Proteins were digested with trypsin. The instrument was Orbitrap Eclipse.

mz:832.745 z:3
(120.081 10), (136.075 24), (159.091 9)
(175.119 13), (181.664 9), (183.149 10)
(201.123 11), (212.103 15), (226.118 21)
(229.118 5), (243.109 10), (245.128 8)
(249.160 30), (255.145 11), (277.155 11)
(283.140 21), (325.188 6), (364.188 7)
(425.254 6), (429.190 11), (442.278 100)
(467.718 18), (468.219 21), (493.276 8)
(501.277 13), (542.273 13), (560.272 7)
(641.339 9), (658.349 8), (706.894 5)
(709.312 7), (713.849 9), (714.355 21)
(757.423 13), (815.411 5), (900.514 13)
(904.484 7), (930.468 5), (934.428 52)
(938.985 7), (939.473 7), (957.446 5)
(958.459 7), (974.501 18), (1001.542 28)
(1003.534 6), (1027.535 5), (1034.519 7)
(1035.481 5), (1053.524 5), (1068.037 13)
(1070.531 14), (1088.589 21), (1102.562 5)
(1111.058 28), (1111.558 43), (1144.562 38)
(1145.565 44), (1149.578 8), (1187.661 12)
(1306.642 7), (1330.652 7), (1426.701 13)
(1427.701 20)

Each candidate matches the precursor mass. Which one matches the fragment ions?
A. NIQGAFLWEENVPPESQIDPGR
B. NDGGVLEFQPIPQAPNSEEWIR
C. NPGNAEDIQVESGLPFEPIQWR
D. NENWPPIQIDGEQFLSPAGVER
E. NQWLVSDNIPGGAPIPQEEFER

Select E (NQWLVSDNIPGGAPIPQEEFER).

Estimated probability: 99%
Peaks accounted for: imm. F 120.081, imm. W 159.091, y1 175.119, internal-PGG 212.103, y3 2+ 226.118, b2 243.109, internal-PGGA 283.140, internal-NIP 325.188, b3 429.190, y7 2+ 467.718, y7 2+ 13C 468.219, internal-PGGAPI 493.276, b4 542.273, b5 641.339, y5 709.312, y13 2+ 713.849, y7 934.428, b8 957.446, y19 2+ 1034.519, b9 1070.531, y9 1144.562, y9 13C 1145.565, b10-H2O 1149.578, y13 1426.701, y13 13C 1427.701
Likely also present: LYSWAQERPYTTPFVTDPGLR, charge 3, m/z 833.09; its peaks: b2 277.155, b3 364.188, y4 442.278, y6 658.349, y7 757.423, y8 904.484, y9 1001.542